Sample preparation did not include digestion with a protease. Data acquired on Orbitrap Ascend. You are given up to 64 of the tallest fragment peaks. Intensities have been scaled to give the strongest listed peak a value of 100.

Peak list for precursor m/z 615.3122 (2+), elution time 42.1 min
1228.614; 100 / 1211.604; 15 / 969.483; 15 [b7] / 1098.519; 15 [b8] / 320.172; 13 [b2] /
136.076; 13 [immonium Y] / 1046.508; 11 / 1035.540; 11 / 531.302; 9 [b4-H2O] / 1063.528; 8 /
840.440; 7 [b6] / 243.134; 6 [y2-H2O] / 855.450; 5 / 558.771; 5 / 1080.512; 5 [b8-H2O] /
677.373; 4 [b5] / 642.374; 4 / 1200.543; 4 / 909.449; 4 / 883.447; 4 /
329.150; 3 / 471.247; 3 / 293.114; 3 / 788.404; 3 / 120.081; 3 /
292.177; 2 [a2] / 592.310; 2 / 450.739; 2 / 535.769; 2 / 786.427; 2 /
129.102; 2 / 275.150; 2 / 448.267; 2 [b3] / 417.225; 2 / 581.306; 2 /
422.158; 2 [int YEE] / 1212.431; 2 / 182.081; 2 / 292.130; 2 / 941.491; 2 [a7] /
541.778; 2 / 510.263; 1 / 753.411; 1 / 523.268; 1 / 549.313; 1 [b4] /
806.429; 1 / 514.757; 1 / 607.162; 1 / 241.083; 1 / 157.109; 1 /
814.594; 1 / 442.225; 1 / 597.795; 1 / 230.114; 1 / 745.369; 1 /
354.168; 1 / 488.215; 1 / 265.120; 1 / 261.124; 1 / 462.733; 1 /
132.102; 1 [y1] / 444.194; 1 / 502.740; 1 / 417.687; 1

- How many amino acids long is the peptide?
  Its length is 9 residues.

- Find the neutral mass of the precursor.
  It comes to 1228.610 Da, via (m/z − 1.00728) × 2.

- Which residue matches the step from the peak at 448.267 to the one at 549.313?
  The gap equals 101.046 and corresponds to threonine (T), which has a residue mass of 101.048.

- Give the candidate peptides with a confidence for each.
  RYKTQYEEL
Est. probability: 0.99

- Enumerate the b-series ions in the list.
  b2, b3, b4, b5, b6, b7 and b8.

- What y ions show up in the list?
  y1.

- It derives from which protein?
  Nucleoprotein TPR (TPR, P12270), residues 1440 to 1448.